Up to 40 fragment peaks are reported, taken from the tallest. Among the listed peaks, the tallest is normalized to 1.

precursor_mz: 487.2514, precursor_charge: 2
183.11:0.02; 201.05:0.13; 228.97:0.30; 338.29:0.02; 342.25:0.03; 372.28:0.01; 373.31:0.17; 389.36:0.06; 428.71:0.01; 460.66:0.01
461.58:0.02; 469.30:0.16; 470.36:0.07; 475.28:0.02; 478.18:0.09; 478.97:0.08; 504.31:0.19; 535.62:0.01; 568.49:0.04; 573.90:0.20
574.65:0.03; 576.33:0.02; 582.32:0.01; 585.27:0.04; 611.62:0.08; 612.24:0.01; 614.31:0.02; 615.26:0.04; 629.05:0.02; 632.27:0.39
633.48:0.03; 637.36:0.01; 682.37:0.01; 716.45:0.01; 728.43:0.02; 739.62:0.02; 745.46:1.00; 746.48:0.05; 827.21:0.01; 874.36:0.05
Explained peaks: 201.05 -> a(2), 228.97 -> b(2), 342.25 -> b(3), 373.31 -> y(6)^2+, 389.36 -> y(3), 478.18 -> precursor-18^2+, 504.31 -> y(4), 568.49 -> b(5)-17, 585.27 -> b(5), 615.26 -> y(5)-17, 632.27 -> y(5), 728.43 -> y(6)-17, 745.46 -> y(6), 746.48 -> y(6) isotope, 874.36 -> y(7)
Best hit: VEIQDNQK [99%]
PTMs: none
Theoretical neutral mass: 972.4876 Da
Precursor mass error: +0.6 ppm
Explained intensity: 74%
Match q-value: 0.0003
Taxon: Acetobacterium wieringae
Stretches of unproven order: N6-K8

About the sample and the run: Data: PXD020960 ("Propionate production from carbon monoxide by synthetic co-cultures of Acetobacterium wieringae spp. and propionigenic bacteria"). Species listed for the study: Acetobacterium wieringae and Anaerotignum neopropionicum DSM 3847. Sample details: strain: Acetobacterium wieringae strain JM + Anaerotignum neopropionicum DSM 3847; material: cell pellet; treatment: carbon monoxide with 20 mM acetate; medium: basal medium with 1 mM formate, 0.1 g/L yeast extract, 20 mM acetate, CO/N2/CO2 (50:30:20) headspace; time: day 4; extract: SDS lysate, in-gel trypsin digest; fraction: gel slice 1. Digested with trypsin. The measurements used LTQ Orbitrap as the mass spectrometer and CID for fragmentation. MS2 resolution: low (0.5 m/z tolerance).